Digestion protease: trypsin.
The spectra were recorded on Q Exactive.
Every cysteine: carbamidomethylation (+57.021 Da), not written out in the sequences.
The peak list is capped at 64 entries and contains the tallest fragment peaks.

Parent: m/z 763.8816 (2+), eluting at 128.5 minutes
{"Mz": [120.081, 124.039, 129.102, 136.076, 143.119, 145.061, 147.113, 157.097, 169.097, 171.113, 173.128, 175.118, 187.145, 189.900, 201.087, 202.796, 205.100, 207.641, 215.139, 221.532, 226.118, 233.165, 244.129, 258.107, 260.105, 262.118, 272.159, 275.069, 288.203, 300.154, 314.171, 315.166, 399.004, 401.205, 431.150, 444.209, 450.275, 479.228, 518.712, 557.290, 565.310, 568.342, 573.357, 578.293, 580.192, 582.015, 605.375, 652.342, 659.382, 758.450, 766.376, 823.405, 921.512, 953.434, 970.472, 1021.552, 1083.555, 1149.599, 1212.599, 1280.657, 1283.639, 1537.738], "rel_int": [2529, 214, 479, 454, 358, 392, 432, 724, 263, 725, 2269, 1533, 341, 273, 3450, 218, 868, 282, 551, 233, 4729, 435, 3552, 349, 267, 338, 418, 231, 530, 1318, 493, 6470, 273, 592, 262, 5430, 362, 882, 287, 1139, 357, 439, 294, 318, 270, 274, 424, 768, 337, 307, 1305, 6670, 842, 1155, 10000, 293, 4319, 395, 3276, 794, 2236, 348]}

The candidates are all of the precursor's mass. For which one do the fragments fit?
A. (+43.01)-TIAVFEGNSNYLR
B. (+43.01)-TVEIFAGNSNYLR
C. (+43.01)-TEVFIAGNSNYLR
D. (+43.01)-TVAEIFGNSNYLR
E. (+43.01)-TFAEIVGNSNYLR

Answer: D
Matches among the b and y ions: 7 for A, 9 for B, 7 for C, 15 for D and 7 for E.

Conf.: fairly high, 90%
Labelled peaks: 970.472 = y_8, 823.405 = y_7, 315.166 = b_3, 444.209 = b_4, 226.118 = b_2-H2O, 1083.555 = y_9, 244.129 = b_2, 201.087 = int AE, 1212.599 = y_10, 120.081 = Imm-F, 1283.639 = y_11, 175.118 = y_1, 300.154 = int VAE, 766.376 = y_6, 557.290 = b_5, 652.342 = y_5, 171.113 = int VA, 288.203 = y_2, 314.171 = int AEI, 136.076 = Imm-Y, 145.061 = b_1, 143.119 = int VA-CO, 565.310 = y_4